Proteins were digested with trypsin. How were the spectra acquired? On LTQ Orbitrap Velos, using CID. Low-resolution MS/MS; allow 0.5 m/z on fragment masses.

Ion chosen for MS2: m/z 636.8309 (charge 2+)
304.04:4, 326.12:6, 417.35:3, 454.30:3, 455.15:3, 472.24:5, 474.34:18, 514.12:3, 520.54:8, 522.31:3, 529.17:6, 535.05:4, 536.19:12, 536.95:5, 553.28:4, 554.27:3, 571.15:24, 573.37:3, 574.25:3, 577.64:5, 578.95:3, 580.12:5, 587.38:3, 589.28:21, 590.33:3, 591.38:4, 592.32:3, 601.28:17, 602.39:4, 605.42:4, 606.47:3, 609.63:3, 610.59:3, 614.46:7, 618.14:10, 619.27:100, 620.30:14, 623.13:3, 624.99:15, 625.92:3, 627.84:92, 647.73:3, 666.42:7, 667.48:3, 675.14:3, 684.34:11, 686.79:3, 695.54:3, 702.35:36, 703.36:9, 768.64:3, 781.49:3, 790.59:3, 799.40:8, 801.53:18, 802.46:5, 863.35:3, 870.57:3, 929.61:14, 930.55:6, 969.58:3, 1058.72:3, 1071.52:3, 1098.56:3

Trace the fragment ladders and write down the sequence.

A precursor at m/z 636.8309 with charge 2+ means a neutral mass of 1271.647 Da.

y ions in order from the C-terminus, measured from water plus a proton (19.018):
y 417.35: +398.33 = an open gap
y 474.34: +56.99 = G
y 589.28: +114.94 = D
y 702.35: +113.07 = L/I
y 801.53: +99.18 = V
y 929.61: +128.08 = K/Q
Whole peptide (MH+) minus the last y ion: 343.04 = an open gap

b ladder (N-terminus first), start = proton (1.007):
b 472.24: +471.23 = an open gap
b 684.34: +212.10 = tentatively D + P, or L/I + V, order unknown
b 799.40: +115.06 = D
b 969.58: +170.18 = tentatively A + V, or G + L/I, order unknown
b 1098.56: +128.98 = E
Final b -> MH+ less water: 156.08 = R

Given the precursor mass, the b ion at 969.58 and the y ion at 417.35 break bonds that are 113.27 apart: L/I

What the steps support is <343.04>(K/Q)VLDGLER; they leave the rest open. L = Leu or Ile.

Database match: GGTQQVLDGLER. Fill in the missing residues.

343.04: GGTQ, 343.149 by calculation
Its calculated mass is 1271.647 Da, and the precursor gives 1271.647.

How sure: very strong
Fragment ions: 417.35 = y3 +LER | 474.34 = y4 +G | 589.28 = y5 +D | 702.35 = y6 +L | 801.53 = y7 +V | 929.61 = y8 +Q | 472.24 = b5 | 684.34 = b7 +VL | 799.40 = b8 +D | 969.58 = b10 +GL | 1098.56 = b11 +E | 326.12 = b4-H2O | 454.30 = b5-H2O | 553.28 = b6-H2O | 666.42 = b7-H2O | 781.49 = b8-H2O | 627.84 = p-H2O(2+) | 590.33 = y5 13C | 703.36 = y6 13C | 802.46 = y7 13C | 930.55 = y8 13C